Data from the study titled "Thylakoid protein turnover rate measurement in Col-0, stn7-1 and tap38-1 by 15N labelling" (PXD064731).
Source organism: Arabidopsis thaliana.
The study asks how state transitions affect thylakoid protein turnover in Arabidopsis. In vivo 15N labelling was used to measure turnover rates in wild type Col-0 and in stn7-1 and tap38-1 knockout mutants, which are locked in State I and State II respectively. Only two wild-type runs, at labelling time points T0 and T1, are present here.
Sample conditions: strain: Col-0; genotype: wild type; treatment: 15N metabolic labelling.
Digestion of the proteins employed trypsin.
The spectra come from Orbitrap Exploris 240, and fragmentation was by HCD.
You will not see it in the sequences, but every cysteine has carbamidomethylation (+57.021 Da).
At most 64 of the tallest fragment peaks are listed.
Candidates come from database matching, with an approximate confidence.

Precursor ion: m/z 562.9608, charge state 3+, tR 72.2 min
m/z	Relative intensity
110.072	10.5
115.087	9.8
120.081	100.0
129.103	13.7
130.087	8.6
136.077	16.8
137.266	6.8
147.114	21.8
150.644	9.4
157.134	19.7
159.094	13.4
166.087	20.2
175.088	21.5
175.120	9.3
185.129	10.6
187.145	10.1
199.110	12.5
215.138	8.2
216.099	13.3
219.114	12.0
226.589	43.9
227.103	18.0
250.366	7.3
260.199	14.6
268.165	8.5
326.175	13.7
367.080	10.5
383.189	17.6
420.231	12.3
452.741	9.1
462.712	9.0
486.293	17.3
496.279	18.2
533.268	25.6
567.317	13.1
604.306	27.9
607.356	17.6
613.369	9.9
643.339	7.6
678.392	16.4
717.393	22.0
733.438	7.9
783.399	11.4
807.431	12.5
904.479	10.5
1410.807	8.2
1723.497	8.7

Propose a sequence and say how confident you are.
DPLGLATDPEAFAELK 99%

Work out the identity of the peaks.
147.11 -> y1, 260.20 -> y2, 607.36 -> y5, 678.39 -> y6, 807.43 -> y7, 904.48 -> y8, 452.74 -> y8^2, 326.18 -> b3, 383.19 -> b4, 496.28 -> b5, 567.32 -> b6, 783.40 -> b8, 129.10 -> y1-H2O, 130.09 -> y1-NH3, 268.17 -> int. PLG, 120.08 -> immonium F

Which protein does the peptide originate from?
Chlorophyll a-b binding protein 2, chloroplastic (LHCB1.1, P0CJ48), residues 197 to 212 (not unique: other genes encoding it, 8).

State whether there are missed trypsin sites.
None present.